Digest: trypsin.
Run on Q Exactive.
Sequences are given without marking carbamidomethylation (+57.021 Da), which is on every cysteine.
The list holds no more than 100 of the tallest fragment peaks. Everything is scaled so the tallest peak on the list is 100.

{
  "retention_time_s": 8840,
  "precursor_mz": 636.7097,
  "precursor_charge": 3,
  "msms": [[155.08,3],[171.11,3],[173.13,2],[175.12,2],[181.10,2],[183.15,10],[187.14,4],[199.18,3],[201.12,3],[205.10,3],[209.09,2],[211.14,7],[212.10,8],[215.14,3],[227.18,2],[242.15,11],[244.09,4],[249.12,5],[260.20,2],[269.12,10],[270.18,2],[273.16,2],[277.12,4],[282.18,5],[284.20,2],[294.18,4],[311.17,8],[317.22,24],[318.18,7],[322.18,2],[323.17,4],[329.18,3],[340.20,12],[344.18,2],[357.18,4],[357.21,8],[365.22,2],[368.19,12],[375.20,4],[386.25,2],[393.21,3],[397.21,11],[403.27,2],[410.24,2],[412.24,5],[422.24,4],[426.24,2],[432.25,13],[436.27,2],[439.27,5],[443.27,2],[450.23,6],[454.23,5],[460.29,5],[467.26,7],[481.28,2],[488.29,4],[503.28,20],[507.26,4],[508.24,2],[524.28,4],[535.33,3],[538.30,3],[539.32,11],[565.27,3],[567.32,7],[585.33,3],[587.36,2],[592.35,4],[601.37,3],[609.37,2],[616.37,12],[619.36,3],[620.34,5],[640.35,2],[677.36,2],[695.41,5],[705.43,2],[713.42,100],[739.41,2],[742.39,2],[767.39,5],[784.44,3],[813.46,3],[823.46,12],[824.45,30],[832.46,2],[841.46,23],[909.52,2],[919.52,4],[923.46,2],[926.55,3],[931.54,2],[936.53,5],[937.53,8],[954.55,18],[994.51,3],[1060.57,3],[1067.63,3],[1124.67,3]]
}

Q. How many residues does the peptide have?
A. The peptide has 19 residues.

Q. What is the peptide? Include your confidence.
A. GPNVVGLFGLLQPLADGLK
Confidence: 99%

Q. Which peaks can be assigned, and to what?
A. 260.20 (y2+ +LK), 317.22 (y3+ +G), 432.25 (y4+ +D), 503.28 (y5+ +A), 616.37 (y6+ +L), 713.42 (y7+ +P), 357.21 (y7++), 1124.67 (y11+), 155.08 (b2+ +GP), 269.12 (b3+ +N), 368.19 (b4+ +V), 467.26 (b5+ +V), 524.28 (b6+ +G), 784.44 (b8+ +LF), 841.46 (b9+ +G), 1067.63 (b11+ +LL), 695.41 (y7-H2O+), 824.45 (y8-NH3+), 412.24 (y8-H2O++), 450.23 (b5-NH3+), 507.26 (b6-NH3+), 619.36 (b7-H2O+), 620.34 (b7-NH3+), 936.53 (b10-H2O+), 340.20 (a4+), 439.27 (a5+), 813.46 (a9+), 954.55 (prec++), 171.11 (internal-GL), 183.15 (internal-PL-CO), 199.18 (internal-LL-CO), 205.10 (internal-FG), 211.14 (internal-PL), 212.10 (internal-PN), 227.18 (internal-LL), 242.15 (internal-LQ), 244.09 (internal-ADG), 270.18 (internal-VGL), 282.18 (internal-PLA), 284.20 (internal-GLL), 311.17 (internal-PNV), 318.18 (internal-GLF), 357.18 (internal-LADG), 375.20 (internal-GLFG), 397.21 (internal-PLAD), 410.24 (internal-PNVV), 454.23 (internal-PLADG), 567.32 (internal-PLADGL)

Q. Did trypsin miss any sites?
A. Zero missed sites.

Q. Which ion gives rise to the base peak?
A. The annotation at m/z 713.42 is y7+, which stands for the last 7 residues (PLADGLK), charge 1+.